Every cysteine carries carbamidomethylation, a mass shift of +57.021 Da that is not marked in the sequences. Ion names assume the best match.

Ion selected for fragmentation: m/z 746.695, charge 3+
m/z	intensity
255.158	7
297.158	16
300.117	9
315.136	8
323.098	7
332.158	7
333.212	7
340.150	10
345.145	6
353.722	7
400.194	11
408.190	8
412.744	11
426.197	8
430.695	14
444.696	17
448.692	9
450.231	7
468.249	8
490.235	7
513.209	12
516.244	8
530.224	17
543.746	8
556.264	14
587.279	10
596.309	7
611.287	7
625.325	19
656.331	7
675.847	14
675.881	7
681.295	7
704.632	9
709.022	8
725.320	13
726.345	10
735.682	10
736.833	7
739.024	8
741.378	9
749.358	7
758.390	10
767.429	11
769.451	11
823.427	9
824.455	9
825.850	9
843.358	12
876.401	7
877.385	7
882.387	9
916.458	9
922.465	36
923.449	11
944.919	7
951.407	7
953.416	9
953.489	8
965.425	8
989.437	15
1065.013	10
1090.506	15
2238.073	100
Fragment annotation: 333.212 (y3); 767.429 (y7); 824.455 (y8); 953.489 (y9); 625.325 (y12++); 675.847 (y13++); 611.287 (b6); 725.320 (b7); 444.696 (b8++); 989.437 (b9); 543.746 (b10++); 468.249 (y9-H2O++); 944.919 (b18-NH3++); 2238.073 (p)
What it could be:
1) DGTHTVNYTPAQEGPHTVSVK (0.90)
Calculated monoisotopic mass: 2237.0713 Da; Intensity explained: 33%; Bond coverage: 9 of 20; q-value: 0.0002

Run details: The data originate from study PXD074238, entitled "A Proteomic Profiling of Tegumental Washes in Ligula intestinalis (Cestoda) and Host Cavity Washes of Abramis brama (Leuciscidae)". Experimental condition: extract: PBS wash with protease inhibitors. Cleaved with trypsin. The data come from timsTOF Pro.